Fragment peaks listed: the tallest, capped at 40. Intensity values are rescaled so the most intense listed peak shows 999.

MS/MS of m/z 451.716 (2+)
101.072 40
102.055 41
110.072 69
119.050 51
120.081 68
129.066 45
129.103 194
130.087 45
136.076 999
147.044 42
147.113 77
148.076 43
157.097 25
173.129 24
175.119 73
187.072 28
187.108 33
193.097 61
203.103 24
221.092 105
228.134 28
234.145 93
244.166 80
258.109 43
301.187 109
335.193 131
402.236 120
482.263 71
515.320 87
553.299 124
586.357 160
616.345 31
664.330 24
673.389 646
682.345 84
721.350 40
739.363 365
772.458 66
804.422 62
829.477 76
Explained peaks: y1 (147.11) | y2 (234.15) | y3 (335.19) | y4 (482.26) | y5 (553.30) | y6 (682.35) | y7 (739.36) | b2 (221.09) | y1-H2O (129.10) | y1-NH3 (130.09) | y6-H2O (664.33) | y7-H2O (721.35) | a2 (193.10) | int(GE) (187.07) | int(GEA) (258.11) | imm. E (102.06) | imm. F (120.08) | imm. Y (136.08)
Putative peptide: YGEAFTSK (99%)
Calculated monoisotopic mass: 901.4181 Da | Share of listed intensity explained: 57% | Cleavages seen: 7 of 7 | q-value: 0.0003 | From protein: Inosine-adenosine-guanosine-nucleoside hydrolase (Tb03.27C5.420, Q57ZL6) | Residues: 150-157 | Protein's organism: Trypanosoma brucei | Order not shown by the fragments: none

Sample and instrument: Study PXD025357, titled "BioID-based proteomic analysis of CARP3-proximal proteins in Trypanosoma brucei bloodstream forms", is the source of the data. The sample is from Trypanosoma brucei. Sample conditions: material: cells; time: bloodstream form. The protease used was trypsin. Instrument | Q Exactive. Multiply charged fragments may be listed at their singly charged m/z, since the data were charge-deconvoluted.